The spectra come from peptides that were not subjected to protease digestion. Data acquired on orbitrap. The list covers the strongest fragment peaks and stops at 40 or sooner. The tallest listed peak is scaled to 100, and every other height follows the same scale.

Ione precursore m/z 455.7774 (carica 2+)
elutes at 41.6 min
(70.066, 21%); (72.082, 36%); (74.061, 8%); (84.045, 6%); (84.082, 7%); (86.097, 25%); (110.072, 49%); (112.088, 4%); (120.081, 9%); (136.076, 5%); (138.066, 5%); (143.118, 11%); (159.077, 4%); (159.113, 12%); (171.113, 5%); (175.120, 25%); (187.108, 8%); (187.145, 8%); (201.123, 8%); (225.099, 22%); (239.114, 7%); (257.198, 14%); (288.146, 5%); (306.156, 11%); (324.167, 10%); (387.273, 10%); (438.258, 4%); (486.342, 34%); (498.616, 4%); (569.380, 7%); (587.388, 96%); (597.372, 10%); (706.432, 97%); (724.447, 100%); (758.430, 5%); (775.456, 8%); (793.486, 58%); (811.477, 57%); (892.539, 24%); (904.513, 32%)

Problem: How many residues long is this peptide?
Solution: Its length is 8 residues.

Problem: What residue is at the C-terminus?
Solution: Arginine, i.e. R.

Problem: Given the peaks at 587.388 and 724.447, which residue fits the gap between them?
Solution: Subtraction gives 137.059, which matches the residue mass of histidine (H) (137.059).

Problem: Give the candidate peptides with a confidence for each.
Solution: VSHTVVLR (confident, 99%)

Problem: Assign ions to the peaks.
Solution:
imm. V 72.082
imm. T 74.061
imm. L/I 86.097
imm. H 110.072
imm. R-NH3 112.088
a2 159.113
y1 175.120
b2 187.108
int TV 201.123
int SH 225.099
int HT 239.114
b3-H2O 306.156
b3 324.167
y3 387.273
y4 486.342
y5-H2O 569.380
y5 587.388
y6-H2O 706.432
y6 724.447
y7 811.477

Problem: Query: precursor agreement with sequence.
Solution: Theoretical m/z = 455.7771, thus error = +0.7 ppm.

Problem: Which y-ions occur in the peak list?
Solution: y1, y3, y4, y5, y6 and y7.

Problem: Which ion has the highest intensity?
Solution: Peak at m/z 724.447, assigned y6: the last 6 residues (HTVVLR), charge 1+.